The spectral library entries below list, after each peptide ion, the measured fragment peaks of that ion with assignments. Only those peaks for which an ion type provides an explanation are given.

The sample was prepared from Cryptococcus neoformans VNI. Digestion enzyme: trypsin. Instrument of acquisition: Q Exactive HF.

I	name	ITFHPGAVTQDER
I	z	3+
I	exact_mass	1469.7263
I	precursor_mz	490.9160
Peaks
86.097/100.00 "L/I immonium"
72.081/23.46 "V immonium"
110.072/20.59 "H immonium"
285.134/17.25 "internal FH"
304.161/16.39 "y2"
74.061/15.45 "T immonium"
386.182/14.20 "internal TFH"
187.144/13.42 "a2"
215.139/10.63 "b2"
648.293/9.12 "y5"
679.328/7.69 "y12^2"
547.246/7.59 "y4"
120.081/7.50 "F immonium"
175.119/7.10 "y1"
419.188/6.27 "y3"
70.066/5.86 "P immonium"
257.140/5.12 "internal FH-CO"
101.071/4.78 "Q immonium"
84.045/4.23 "E-H2O immonium"
724.377/3.88 "b7"
555.270/3.78 "y10^2"
486.740/3.64 "y9^2"
499.266/2.50 "b4"
324.651/2.44 "y5^2"
972.472/2.08 "y9"
628.804/1.91 "y11^2"
201.123/1.82 "internal VT"
173.129/1.74 "internal VT-CO"
$$$$
Conf.: 0.99

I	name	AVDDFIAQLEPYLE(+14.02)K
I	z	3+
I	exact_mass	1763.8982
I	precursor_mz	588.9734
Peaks
86.097/100.00 "L/I immonium"
143.118/52.39 "a2"
72.081/33.30 "V immonium"
663.370/27.78 "y5"
171.112/25.37 "b2"
120.081/22.24 "F immonium"
378.129/16.27 "internal DDF"
84.045/14.37 "E-H2O immonium"
200.102/14.29 "internal AQ"
102.055/13.22 "E immonium"
215.139/12.46 "internal LE-CO"
136.076/11.55 "Y immonium"
101.071/11.51 "Q immonium"
70.066/11.30 "P immonium"
74.061/8.02 "y1^2"
243.134/7.93 "internal LE"
517.266/7.89 "internal PYLE(+14.02)"
491.212/7.79 "internal DDFI"
147.112/7.29 "y1"
792.411/7.23 "y6"
290.170/6.64 "y2"
548.235/6.43 "b5"
661.317/5.73 "b6"
376.185/5.64 "internal DFI"
401.167/5.52 "b4"
286.140/4.34 "b3"
$$$$
Conf.: 0.90

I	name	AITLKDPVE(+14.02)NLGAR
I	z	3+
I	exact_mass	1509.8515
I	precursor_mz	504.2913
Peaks
157.133/100.00 "a2"
86.097/97.02 "L/I immonium"
72.081/42.31 "V immonium"
185.128/33.25 "b2"
70.066/22.99 "P immonium"
303.177/20.63 "y3"
530.304/18.73 "y5"
673.362/17.59 "y6"
458.262/13.54 "internal TLKD"
187.144/13.45 "internal IT-CO"
175.119/12.78 "y1"
663.870/12.36 "y12^2"
215.139/10.79 "internal IT"
556.805/9.06 "y10^2"
416.261/7.85 "y4"
84.081/5.92 "K-NH3 immonium"
286.176/5.15 "b3"
243.134/4.90 "internal VE(+14.02)"
642.381/4.82 "b6"
87.056/4.49 "N immonium"
739.435/4.38 "b7"
244.129/3.97 "internal KD"
328.179/3.91 "y6-H2O^2"
869.481/3.72 "y8"
242.186/3.63 "internal LK"
74.061/3.23 "T immonium"
440.251/3.20 "internal KDPV"
197.128/3.10 "internal PV"
246.156/2.94 "y2"
343.234/2.80 "internal TLK"
268.165/2.69 "b3-H2O"
$$$$
Conf.: 0.90

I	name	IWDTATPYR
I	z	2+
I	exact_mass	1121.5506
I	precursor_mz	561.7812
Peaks
86.097/100.00 "L/I immonium"
300.170/30.52 "b2"
272.175/29.39 "a2"
823.393/17.83 "y7"
536.282/12.52 "y4"
708.367/10.39 "y6"
607.319/9.14 "y5"
435.234/8.81 "y3"
159.092/8.76 "W immonium"
415.197/7.89 "b3"
70.066/5.40 "P immonium"
302.113/4.78 "internal WD"
175.119/4.22 "y1"
136.076/4.22 "Y immonium"
505.242/2.25 "y8^2"
805.381/2.09 "y7-H2O"
496.729/2.00 "y8-NH3^2"
403.160/1.93 "internal WDT"
217.082/1.90 "internal DT"
552.778/1.61 "precursor-H2O^2"
516.246/1.60 "b4"
74.061/1.53 "T immonium"
418.209/1.51 "y3-NH3"
$$$$
Conf.: 0.99

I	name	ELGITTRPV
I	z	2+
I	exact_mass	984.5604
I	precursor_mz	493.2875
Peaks
86.097/100.00 "L/I immonium"
573.335/86.52 "y5"
215.139/66.85 "y2"
143.118/31.67 "internal LG-CO"
72.081/27.71 "V immonium"
743.440/23.28 "y7"
472.287/21.70 "y4"
243.134/17.54 "b2"
225.123/17.00 "b2-H2O"
300.155/14.18 "b3"
197.128/13.53 "y2-H2O"
70.066/10.34 "P immonium"
84.045/10.16 "E-H2O immonium"
102.055/6.87 "a1"
171.113/6.46 "internal LG"
371.239/5.79 "y3"
385.243/5.40 "internal LGIT"
395.228/5.32 "b4-H2O"
496.276/5.00 "b5-H2O"
363.219/4.42 "y7-H2O^2"
282.145/3.86 "b3-H2O"
228.134/3.61 "y4-NH3^2"
686.422/3.54 "y6"
359.202/3.23 "internal TTR"
74.061/2.78 "T immonium"
$$$$
Conf.: 0.99